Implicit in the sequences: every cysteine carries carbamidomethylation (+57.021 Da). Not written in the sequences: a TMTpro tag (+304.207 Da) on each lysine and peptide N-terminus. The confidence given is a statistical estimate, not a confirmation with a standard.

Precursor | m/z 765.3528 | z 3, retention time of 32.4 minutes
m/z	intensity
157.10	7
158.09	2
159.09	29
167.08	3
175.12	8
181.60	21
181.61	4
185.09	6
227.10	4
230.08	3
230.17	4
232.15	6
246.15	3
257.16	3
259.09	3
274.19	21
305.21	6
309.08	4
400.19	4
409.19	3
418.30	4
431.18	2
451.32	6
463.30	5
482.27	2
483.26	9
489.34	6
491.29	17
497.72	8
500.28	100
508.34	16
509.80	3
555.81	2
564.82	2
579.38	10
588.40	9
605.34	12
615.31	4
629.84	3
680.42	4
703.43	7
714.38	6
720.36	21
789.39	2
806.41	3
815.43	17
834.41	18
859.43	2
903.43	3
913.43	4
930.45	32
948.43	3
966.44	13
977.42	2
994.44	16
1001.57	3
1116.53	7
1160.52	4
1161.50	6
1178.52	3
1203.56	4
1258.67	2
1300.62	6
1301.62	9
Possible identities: {"WNDNCPSWN[Deamidated]TVDPEVR": "99%"}
Modified residues: deamidation on N9
Elemental formula: C93[13C]7H145N25[15N]2O33S
Precursor error: -1.2 ppm
Explained intensity: 74%
Cleavages seen: 14 of 15
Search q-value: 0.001
Fragment assignments:
mz,ion
157.10,internal PS-CO
158.09,y1-NH3
159.09,Imm-W
167.08,internal PS-H2O
175.12,y1
185.09,internal PS
227.10,internal PE
230.08,internal ND
257.16,y2-NH3
274.19,y2
305.21,intact tag
431.18,internal N[Deamidated]TVD
463.30,a1
482.27,y4-H2O
483.26,y4-NH3
491.29,b1
500.28,y4
605.34,b2
615.31,y5
714.38,y6
720.36,b3
806.41,a4
815.43,y7
834.41,b4
913.43,y8-NH3
930.45,y8
966.44,a5
977.42,b5-NH3
994.44,b5
1116.53,y9
1160.52,b7-H2O
1161.50,b7-NH3
1178.52,b7
1203.56,y10
1300.62,y11
1301.62,y11 isotope

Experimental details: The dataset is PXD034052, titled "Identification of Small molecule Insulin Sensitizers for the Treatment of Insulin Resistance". Organism(s): Mus musculus. Recorded for this sample: multiplex: pooled TMTpro-16plex channels of mixed experimental conditions. Cleavage enzyme: trypsin. MS instrument: Orbitrap Eclipse | fragmentation: HCD.